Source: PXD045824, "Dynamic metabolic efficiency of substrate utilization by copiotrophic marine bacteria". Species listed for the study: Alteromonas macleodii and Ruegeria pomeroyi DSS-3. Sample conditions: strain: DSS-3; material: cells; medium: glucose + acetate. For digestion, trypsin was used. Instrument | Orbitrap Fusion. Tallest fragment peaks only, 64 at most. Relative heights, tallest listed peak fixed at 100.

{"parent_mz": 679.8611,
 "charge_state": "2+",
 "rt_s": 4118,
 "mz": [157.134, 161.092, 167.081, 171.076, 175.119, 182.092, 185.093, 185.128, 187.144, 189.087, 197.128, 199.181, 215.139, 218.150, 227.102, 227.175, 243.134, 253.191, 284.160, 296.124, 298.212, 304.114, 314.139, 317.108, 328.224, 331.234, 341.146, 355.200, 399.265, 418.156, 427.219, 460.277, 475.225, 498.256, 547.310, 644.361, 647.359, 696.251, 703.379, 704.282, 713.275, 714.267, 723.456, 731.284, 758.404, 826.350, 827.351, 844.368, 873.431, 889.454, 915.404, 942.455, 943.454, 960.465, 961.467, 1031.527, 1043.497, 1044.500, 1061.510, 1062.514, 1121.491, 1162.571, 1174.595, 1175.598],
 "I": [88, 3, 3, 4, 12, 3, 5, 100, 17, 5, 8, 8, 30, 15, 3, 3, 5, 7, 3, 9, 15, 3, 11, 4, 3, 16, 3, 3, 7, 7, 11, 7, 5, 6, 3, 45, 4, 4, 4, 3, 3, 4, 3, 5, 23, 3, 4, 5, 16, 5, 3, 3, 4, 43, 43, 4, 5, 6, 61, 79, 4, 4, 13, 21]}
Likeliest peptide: ALITSDNPSELAK 0.99
Modifications: none; Molecular formula: C58H99N15O22; Explained intensity: 83%; Bonds covered: 10 of 12; Source protein: Chromosome partitioning protein parB (parB, Q5LWG0); Measured neutral mass: 1357.708 Da; Order taken from the database: A1-L2, A12-K13
Interpreted peaks: 185.128 = b2; 157.134 = a2; 1062.514 = y10 isotope; 1061.510 = y10; 644.361 = y6; 961.467 = y9 isotope; 960.465 = y9; 215.139 = internal-IT; 758.404 = y7; 187.144 = internal-IT-CO; 873.431 = y8; 331.234 = y3; 298.212 = b3; 218.150 = y2; 1174.595 = y11; 427.219 = internal-PSEL; 199.181 = internal-LI-CO; 197.128 = internal-IT-H2O; 399.265 = b4; 460.277 = y4; 418.156 = internal-TSDN; 498.256 = internal-PSELA; 1044.500 = y10-H2O isotope; 243.134 = internal-EL; 1043.497 = y10-H2O; 189.087 = internal-TS; 185.093 = internal-PS; 171.076 = internal-TS-H2O; 317.108 = internal-SDN; 547.310 = y5; 328.224 = internal-LIT; 227.175 = internal-LI; 304.114 = internal-TSD; 167.081 = internal-PS-H2O; 161.092 = internal-TS-CO; 942.455 = y9-H2O